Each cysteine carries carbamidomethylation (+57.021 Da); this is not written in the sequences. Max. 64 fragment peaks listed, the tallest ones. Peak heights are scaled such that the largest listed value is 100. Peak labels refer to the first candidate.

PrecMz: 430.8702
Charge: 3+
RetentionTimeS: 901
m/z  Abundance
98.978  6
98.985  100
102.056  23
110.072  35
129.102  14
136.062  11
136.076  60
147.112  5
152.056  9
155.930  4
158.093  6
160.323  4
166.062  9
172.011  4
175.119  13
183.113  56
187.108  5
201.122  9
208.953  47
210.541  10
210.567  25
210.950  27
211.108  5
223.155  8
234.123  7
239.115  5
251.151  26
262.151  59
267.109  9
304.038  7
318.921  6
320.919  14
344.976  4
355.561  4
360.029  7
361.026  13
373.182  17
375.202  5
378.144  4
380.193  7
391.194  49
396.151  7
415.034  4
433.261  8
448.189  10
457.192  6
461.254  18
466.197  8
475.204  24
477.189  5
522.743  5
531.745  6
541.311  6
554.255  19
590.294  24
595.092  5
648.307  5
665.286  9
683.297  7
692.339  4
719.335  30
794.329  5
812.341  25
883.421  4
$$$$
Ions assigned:
y1 +R: 175.119
y2 +S: 262.151
y3 +E: 391.194
y4 +Y: 554.255
y5 +E: 683.297
y6 +E: 812.341
y7 2+ +H: 475.204
y8 2+ +L: 531.745
y1-NH3: 158.093
y3-H2O: 373.182
y5-H2O: 665.286
y6-H2O: 794.329
y7-H2O 2+: 466.197
y8-H2O 2+: 522.743
b2-H2O: 211.108
b4-H2O: 461.254
b5-H2O: 590.294
b6-H2O: 719.335
a1: 102.056
a2: 201.122
internal-LH-CO: 223.155
internal-HE-CO: 239.115
internal-LH: 251.151
internal-HE: 267.109
internal-HEE-H2O: 378.144
internal-LHE: 380.193
internal-HEE: 396.151
Imm-H: 110.072
Imm-Y: 136.076
Putative peptide: EVLHEEYESR [high, 99%]
Mods: none
Precursor error: -0.0 ppm
Share of listed intensity explained: 53%
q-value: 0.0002
From protein: Rhoptry neck protein 2 (RON2, B6KV60)
Protein positions: 207-216
Taxon: Toxoplasma gondii
Order not shown by the fragments: E1-V2

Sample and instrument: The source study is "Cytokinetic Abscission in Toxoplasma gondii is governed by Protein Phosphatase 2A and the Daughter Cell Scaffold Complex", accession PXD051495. Material from Toxoplasma gondii was analysed. The peptides result from digestion with trypsin. The spectra were recorded on Q Exactive HF.